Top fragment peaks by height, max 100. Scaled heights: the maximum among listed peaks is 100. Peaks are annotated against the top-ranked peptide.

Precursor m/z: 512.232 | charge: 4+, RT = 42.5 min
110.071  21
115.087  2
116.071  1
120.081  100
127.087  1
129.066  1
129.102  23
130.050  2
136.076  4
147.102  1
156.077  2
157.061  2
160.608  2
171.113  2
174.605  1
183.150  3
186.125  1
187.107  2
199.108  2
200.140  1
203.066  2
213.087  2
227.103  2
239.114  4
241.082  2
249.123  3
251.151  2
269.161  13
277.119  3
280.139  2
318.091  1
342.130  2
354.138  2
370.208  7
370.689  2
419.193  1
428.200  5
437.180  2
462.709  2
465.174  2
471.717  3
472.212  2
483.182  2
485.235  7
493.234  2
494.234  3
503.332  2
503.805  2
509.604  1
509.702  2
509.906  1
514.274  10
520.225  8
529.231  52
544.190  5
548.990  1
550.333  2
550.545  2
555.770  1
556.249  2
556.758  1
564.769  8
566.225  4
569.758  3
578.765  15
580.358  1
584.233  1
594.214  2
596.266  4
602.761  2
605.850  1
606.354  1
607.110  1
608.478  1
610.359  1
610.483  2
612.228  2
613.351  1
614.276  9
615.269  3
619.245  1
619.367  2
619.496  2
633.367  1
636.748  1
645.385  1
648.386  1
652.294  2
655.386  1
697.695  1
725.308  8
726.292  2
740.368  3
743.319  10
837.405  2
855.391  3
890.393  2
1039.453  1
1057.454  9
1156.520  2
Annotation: {"269.16": "y2", "370.21": "y3", "485.24": "y4", "614.28": "y5", "743.32": "y6", "890.39": "y7", "596.27": "y10++", "514.27": "b5", "740.37": "b7", "370.69": "b7++", "855.39": "b8", "428.20": "b8++", "471.72": "b9++", "1057.45": "b10", "529.23": "b10++", "1156.52": "b11", "578.77": "b11++", "652.29": "b12++", "251.15": "y2-H2O", "725.31": "y6-H2O", "249.12": "b5-NH3++", "419.19": "b8-H2O++", "462.71": "b9-H2O++", "1039.45": "b10-H2O", "520.23": "b10-H2O++", "569.76": "b11-H2O++", "186.13": "int. GK", "199.11": "int. PE-CO", "203.07": "int. DS", "213.09": "int. DP", "227.10": "int. PE", "239.11": "int. TH", "277.12": "int. FE", "318.09": "int. DSD", "342.13": "int. DPE", "354.14": "int. DTH", "483.18": "int. EDTH", "544.19": "int. PEDSD", "110.07": "Imm-H", "120.08": "Imm-F"}
Candidate sequences:
* GGKRDPEDSDVFEEDTHL, 99%
Elemental formula: C85H128N24O35
Matched intensity: 72%
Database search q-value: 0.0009
Order not fixed by the main ion series: G1-D5, P6-E7, H17-L18

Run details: The sample originates from Homo sapiens. Recorded for this sample: strain: BT245; material: cells; genotype: H3K27M knockout (mutant H3F3A allele disrupted); health: diffuse midline glioma, H3K27-altered; treatment: untreated; medium: tumour stem medium; extract: HLA class I immunoprecipitation (W6/32). The analysis was done without digesting the sample with a protease. Precursors were fragmented using HCD; instrument: Orbitrap Exploris 480.